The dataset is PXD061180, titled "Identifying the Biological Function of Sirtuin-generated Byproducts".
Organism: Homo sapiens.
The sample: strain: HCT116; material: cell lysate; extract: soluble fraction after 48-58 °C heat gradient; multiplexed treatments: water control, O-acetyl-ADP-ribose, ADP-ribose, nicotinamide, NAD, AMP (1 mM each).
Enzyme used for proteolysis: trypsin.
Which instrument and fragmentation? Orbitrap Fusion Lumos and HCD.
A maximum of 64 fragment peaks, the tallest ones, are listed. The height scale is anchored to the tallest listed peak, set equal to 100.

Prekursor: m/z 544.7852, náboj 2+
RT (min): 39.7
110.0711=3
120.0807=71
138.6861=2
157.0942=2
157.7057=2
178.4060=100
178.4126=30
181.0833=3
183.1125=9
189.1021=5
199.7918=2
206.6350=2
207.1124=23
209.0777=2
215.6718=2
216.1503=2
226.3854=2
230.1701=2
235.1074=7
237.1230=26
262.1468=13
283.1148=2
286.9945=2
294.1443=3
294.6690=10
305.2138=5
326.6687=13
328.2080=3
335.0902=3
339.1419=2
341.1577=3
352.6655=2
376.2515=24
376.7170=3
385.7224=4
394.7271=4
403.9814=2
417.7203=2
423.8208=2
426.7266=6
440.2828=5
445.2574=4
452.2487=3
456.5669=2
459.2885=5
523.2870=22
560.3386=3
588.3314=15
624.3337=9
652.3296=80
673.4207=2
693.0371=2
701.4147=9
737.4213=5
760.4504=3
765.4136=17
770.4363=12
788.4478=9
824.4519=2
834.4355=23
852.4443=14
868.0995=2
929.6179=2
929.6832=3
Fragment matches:
y2 +FA	237.1230
b1 +(+304.21)-A	376.2515
b2 +M(+15.99)	523.2870
b3 +E	652.3296
b4 +L	765.4136
b5 +S	852.4443
b2-CH4SO	459.2885
b3-CH4SO	588.3314
b4-CH4SO	701.4147
b5-CH4SO	788.4478
b5-H2O	834.4355
a3	624.3337
a4	737.4213
a5	824.4519
internal-SF-CO	207.1124
internal-SF	235.1074
Imm-F	120.0807
cleaved tag	305.2138
Potential peptides: {"(+304.21)-AM(+15.99)ELSFA": "very high"}
Mods: a TMTpro tag on the N-terminus and oxidation on M2 | Calculated mass: 1087.5544 Da | Source protein: AP-1 complex subunit gamma-1 (AP1G1, O43747) | Specificity: one end was not made by the enzyme | Order not fixed by the main ion series: F6-A7